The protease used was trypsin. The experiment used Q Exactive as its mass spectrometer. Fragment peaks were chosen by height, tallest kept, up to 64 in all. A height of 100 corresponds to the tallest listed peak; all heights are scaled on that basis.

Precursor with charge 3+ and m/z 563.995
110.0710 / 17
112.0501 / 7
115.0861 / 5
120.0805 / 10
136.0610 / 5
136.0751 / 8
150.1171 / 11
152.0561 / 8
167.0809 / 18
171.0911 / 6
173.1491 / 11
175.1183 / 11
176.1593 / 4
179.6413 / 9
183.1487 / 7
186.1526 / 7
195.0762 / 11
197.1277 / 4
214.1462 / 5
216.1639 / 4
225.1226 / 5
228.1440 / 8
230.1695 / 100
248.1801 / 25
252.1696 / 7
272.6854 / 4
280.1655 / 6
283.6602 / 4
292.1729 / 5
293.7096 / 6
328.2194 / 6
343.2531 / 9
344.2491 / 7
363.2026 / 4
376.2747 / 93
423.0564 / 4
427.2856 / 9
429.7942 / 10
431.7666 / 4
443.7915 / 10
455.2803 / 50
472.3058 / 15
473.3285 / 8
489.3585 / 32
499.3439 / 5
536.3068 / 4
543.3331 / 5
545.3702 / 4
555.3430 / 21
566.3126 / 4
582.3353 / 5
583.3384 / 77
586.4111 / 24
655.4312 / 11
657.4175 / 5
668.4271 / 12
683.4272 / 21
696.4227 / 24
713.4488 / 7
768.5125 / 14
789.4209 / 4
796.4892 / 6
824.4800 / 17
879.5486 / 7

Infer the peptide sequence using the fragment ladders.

With m/z 563.995 and charge 3+, the precursor has a neutral mass of 1688.963 Da.

Beginning at water plus a proton (19.018), read the y ions from the C-terminus:
y1 376.2747: +357.2569 = K(+229.16)
y2 489.3585: +113.0838 = L/I
y3 586.4111: +97.0526 = P
What remains between the final y ion and the whole peptide (MH+)? 1103.56 = a gap of unknown composition

b series, N-terminal residue first, counted from a proton (1.007):
b2 455.2803: +454.2730 = a gap that could be P + Q, after taking off the terminal +229.16
b3 583.3384: +128.0581 = Q
b4 696.4227: +113.0843 = L/I
b5 824.4800: +128.0573 = Q

From b 824.4800, y 586.4111 and the neutral mass: 280.09 = a gap of unknown composition

The steps fix (454.2730 Da)QLQ(280.09 Da)PLK(tmt), where a mass stands for residues that they leave open. Leu and Ile weigh the same, so both are written L.

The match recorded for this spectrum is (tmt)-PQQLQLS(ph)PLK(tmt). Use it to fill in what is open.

454.2730: (tmt)-PQ, 454.274 by calculation
280.09: LS(ph), 280.082 by calculation
Calculated mass 1688.963 Da; observed 1688.963 Da.

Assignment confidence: near certain, 99%
Annotation:
| m/z | ion |
|---|---|
| 376.27 | y1+ |
| 489.36 | y2+ |
| 586.41 | y3+ |
| 293.71 | y3++ |
| 455.28 | b2+ |
| 583.34 | b3+ |
| 696.42 | b4+ |
| 824.48 | b5+ |
| 655.43 | y4-H3PO4+ |
| 328.22 | y4-H3PO4++ |
| 768.51 | y5-H3PO4+ |
| 566.31 | b3-NH3+ |
| 427.29 | a2+ |
| 555.34 | a3+ |
| 668.43 | a4+ |
| 796.49 | a5+ |
| 230.17 | whole tag |